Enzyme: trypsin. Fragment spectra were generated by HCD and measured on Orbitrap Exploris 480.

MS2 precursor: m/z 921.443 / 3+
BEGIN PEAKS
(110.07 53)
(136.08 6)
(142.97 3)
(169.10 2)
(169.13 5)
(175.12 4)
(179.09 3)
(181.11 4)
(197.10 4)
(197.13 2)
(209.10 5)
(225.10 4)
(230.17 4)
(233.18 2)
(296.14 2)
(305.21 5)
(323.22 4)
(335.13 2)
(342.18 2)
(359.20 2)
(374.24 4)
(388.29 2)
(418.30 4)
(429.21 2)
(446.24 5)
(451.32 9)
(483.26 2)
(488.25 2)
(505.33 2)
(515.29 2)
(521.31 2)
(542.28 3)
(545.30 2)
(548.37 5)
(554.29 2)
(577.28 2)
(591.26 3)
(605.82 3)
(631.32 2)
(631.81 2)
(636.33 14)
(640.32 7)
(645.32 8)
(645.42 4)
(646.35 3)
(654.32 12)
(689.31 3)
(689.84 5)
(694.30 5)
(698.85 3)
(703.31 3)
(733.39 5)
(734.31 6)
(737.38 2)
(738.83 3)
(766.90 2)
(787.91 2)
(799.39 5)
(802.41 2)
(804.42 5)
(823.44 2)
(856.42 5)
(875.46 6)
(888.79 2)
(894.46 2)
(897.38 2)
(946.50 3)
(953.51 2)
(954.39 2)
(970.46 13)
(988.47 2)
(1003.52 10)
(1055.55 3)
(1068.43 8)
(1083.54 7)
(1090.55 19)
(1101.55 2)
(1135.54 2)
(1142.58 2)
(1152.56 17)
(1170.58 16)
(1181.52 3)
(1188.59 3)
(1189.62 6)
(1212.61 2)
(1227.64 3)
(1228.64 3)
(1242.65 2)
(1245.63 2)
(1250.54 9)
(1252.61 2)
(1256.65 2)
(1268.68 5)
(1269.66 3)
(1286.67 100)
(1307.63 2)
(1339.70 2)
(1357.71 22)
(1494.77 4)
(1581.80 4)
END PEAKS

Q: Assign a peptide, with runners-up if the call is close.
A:
1. [+304.2071]-S[+79.9663]FDYGNLSHAPVSGAAASTVSPSR | 99%

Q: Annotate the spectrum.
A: 110.07 [immonium H], 136.08 [immonium Y], 169.10 [AP internal], 169.13 [PV-CO internal], 175.12 [y1], 181.11 [HA-CO internal], 197.10 [SH-CO internal], 197.13 [PV internal], 209.10 [HA internal], 225.10 [SH internal], 296.14 [SHA internal], 305.21 [cleaved tag], 335.13 [YGN internal], 342.18 [y3-NH3], 359.20 [y3], 429.21 [y4-NH3], 446.24 [y4], 483.26 [PVSGAA internal], 521.31 [b2-H3PO4], 545.30 [y5], 636.33 [b3-H3PO4], 646.35 [y6], 654.32 [b9-H3PO4(2+)], 689.84 [b10-H3PO4(2+)], 694.30 [b9-H2O(2+)], 703.31 [b9(2+)], 733.39 [y7], 734.31 [b3], 738.83 [b10(2+)], 787.91 [b12-H3PO4(2+)], 799.39 [b4-H3PO4], 804.42 [y8], 856.42 [b5-H3PO4], 875.46 [y9], 888.79 [p-H3PO4(3+)], 897.38 [b4], 946.50 [y10], 954.39 [b5], 970.46 [b6-H3PO4], 1003.52 [y11], 1068.43 [b6], 1083.54 [b7-H3PO4], 1090.55 [y12], 1170.58 [b8-H3PO4], 1181.52 [b7], 1189.62 [y13], 1250.54 [b8-H2O], 1286.67 [y14], 1307.63 [b9-H3PO4], 1339.70 [y15-H2O], 1357.71 [y15], 1494.77 [y16], 1581.80 [y17]

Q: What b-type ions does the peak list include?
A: b3, b4, b5, b6, b7, b9 and b10.

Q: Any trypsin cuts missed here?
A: No missed cleavages.

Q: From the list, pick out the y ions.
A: y1, y3, y4, y5, y6, y7, y8, y9, y10, y11, y12, y13, y14, y15, y16 and y17.

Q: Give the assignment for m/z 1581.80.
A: The peak at m/z 1581.80 is the ion y17, which here means the last 17 residues (SHAPVSGAAASTVSPSR), charge 1+.